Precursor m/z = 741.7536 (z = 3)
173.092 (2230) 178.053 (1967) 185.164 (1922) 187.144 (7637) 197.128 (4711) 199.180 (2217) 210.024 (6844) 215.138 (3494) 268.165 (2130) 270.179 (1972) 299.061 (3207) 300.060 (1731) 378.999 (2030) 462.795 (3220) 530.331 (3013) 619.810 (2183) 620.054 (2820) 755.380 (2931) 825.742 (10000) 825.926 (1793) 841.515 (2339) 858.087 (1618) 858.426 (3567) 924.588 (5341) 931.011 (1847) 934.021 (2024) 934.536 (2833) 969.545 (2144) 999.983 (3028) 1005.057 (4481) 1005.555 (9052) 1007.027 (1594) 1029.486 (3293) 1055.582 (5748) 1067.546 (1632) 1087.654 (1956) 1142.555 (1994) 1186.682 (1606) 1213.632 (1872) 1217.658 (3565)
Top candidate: ITAASQEHGLKYPALIGNLVK (0.90)
Molecular formula: C101H167N27O29
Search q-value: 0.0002
Taxon: Homo sapiens
Observed mass: 2222.239 Da
Residues the ladder does not order: S5-K11, P13-I16, G17-K21
Identified fragments:
187.144,a2
197.128,b2-H2O
215.138,b2
268.165,b3-H2O
462.795,y9 2+
530.331,y5
924.588,y9
934.021,y17 2+
969.545,y18 2+
1005.057,y19 2+
1005.555,y19 2+ M+1
1055.582,y20 2+
1087.654,y10

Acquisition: The study covers Homo sapiens and Mus musculus. The digesting enzyme was trypsin. The instrument used was Q Exactive.